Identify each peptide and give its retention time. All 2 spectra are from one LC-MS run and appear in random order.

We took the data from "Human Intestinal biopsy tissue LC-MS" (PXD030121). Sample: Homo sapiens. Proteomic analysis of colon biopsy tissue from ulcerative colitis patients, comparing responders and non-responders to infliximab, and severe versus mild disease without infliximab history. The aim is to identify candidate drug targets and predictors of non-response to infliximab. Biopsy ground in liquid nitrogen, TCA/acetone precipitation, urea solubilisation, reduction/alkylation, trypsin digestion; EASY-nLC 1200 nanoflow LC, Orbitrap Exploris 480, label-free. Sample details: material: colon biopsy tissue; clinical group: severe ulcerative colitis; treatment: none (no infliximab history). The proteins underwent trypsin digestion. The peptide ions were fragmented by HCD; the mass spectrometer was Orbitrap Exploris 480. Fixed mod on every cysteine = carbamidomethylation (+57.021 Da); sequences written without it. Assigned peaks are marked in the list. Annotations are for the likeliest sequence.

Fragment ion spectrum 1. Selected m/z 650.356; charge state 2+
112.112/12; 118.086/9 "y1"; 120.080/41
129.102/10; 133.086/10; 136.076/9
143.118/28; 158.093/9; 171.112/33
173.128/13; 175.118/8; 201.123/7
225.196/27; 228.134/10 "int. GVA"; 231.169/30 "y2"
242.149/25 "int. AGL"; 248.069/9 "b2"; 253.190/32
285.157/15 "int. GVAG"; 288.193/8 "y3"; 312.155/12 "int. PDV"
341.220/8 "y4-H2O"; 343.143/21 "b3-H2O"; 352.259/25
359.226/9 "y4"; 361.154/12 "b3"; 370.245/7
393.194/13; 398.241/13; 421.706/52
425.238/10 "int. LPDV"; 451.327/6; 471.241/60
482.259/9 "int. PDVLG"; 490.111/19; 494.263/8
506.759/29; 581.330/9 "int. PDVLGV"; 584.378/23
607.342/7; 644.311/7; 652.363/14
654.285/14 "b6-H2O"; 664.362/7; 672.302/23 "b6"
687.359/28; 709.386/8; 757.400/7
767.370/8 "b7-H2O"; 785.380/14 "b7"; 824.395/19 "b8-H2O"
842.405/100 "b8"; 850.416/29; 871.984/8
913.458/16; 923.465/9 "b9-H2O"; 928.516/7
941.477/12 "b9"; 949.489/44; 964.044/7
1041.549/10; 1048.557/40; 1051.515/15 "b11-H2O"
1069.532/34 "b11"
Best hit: CSLPDVLGVAGLV
Certainty: 0.99
Competing matches: n/a
Retention time: 85.9 min

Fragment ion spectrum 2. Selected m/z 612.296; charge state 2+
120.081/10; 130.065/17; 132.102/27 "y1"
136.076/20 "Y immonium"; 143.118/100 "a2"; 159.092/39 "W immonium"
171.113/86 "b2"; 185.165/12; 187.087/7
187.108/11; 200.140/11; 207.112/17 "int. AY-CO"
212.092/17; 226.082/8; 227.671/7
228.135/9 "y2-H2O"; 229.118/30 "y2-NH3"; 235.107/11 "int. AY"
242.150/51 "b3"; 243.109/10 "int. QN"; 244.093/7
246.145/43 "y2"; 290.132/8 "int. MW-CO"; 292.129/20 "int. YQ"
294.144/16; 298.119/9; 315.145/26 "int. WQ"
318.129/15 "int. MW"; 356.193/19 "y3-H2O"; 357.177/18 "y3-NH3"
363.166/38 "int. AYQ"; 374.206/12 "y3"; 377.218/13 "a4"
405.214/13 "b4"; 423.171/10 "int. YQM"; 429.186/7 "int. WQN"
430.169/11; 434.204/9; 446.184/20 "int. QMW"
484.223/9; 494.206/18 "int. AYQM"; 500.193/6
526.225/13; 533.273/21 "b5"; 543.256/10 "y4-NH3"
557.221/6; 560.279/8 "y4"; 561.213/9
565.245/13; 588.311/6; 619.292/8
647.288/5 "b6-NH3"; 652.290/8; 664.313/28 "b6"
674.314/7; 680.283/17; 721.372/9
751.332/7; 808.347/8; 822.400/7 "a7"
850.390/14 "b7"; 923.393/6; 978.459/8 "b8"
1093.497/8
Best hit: AVAYQMWQNL
Certainty: 0.99
Competing matches: n/a
Retention time: 74.2 min